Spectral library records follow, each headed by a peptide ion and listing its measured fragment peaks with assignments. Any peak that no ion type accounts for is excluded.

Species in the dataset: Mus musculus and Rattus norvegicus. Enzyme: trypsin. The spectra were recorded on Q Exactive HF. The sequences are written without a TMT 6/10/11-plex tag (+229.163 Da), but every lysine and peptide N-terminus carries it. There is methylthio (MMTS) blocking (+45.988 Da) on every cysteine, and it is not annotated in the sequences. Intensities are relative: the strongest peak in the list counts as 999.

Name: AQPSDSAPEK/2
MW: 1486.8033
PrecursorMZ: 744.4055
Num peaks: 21
185.090 23 int. PS
230.169 999 tag ion
273.211 293 a1
300.116 23 int. PSD
301.205 495 b1
376.273 236 y1
401.268 152 a2
429.263 511 b2
585.300 22 y9-18(2+)
602.367 374 y3
673.402 86 y4
728.372 307 b5
735.399 68 precursor-18(2+)
735.898 94 precursor-18(2+)+i
760.435 225 y5
815.405 75 b6
858.445 24 a7
886.441 140 b7
1059.544 474 y8
1112.539 81 b9
1170.568 59 y9-17
Reliability: firm, 99%

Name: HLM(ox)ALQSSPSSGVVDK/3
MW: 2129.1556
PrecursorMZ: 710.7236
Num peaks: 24
110.071 74 immonium H
157.096 45 int. GV
167.081 73 int. SP-18
185.091 81 int. SP
230.169 999 tag ion
244.127 56 int. SGV
314.176 274 b3(2+)
339.232 160 a1
349.694 390 b4(2+)
367.227 284 b1
376.273 479 y1
470.265 59 b6(2+)
480.309 303 b2
491.300 296 y2
509.290 81 y8(2+)
563.350 77 b3-64
590.366 501 y3
634.385 86 b4-64
670.390 70 a4
698.380 70 b4
746.457 84 y5
811.468 185 b5
939.527 63 b6
1017.574 251 y8
Reliability: firm, 99%